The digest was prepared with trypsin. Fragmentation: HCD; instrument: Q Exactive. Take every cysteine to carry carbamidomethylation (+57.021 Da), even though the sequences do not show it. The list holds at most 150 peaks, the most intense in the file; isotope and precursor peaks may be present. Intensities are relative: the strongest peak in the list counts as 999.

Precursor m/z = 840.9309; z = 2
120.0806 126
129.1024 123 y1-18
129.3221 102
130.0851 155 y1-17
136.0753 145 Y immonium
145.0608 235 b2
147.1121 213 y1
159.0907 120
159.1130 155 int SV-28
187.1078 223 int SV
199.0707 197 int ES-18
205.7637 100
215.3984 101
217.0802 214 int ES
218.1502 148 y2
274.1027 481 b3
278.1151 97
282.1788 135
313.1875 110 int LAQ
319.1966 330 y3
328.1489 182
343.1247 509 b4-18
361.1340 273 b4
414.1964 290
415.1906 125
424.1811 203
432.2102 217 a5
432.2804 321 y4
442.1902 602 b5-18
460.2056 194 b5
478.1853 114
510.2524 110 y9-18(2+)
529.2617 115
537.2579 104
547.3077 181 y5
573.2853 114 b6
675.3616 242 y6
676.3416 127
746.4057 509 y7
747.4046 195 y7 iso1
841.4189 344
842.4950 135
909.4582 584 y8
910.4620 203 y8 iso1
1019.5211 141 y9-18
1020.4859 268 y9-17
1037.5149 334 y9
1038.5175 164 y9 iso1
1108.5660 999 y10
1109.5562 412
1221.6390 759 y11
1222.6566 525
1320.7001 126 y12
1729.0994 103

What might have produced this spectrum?
1. SGESVLAQYAQDLTAK, confident, 99%

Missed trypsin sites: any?
None.

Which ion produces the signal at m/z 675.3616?
m/z 675.3616 is labelled y6, which refers to the last 6 residues (QDLTAK), charge 1+.